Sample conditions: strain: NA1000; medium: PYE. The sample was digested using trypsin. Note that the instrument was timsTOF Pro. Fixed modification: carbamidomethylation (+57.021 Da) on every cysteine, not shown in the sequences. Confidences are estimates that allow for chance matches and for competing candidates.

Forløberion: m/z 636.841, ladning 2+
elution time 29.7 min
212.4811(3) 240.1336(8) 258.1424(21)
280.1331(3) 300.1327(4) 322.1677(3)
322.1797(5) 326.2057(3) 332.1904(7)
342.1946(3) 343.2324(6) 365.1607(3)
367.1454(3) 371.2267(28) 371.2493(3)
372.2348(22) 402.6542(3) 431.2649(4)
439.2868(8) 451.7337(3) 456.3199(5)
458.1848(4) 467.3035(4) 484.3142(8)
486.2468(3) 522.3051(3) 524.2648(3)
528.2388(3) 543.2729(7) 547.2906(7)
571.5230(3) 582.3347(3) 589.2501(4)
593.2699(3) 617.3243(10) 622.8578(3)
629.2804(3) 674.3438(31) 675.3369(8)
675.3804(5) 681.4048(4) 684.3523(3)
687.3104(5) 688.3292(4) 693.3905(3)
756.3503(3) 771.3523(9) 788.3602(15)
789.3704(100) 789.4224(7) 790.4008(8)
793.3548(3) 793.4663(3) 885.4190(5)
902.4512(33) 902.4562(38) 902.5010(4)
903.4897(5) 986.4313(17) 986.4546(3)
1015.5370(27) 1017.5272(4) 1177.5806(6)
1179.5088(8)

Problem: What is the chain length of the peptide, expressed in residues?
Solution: It has 13 residues.

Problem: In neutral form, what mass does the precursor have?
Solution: Computed: 1271.667 Da. Method: (m/z − 1.00728) × 2.

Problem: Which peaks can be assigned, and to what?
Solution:
332.1904	y3
431.2649	y4
617.3243	y6
674.3438	y7
789.3704	y8
902.4562	y9
451.7337	y9++
1015.5370	y10
258.1424	b3
371.2267	b4
484.3142	b5
771.3523	y8-H2O
885.4190	y9-NH3
240.1336	b3-H2O
343.2324	a4

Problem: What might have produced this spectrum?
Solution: GSILIDGADVNAK
Confidence: almost certain
Lower-ranked matches: nothing close

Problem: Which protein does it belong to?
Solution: Phosphate import ATP-binding protein PstB (pstB, B8GYG4), residues 86 to 98.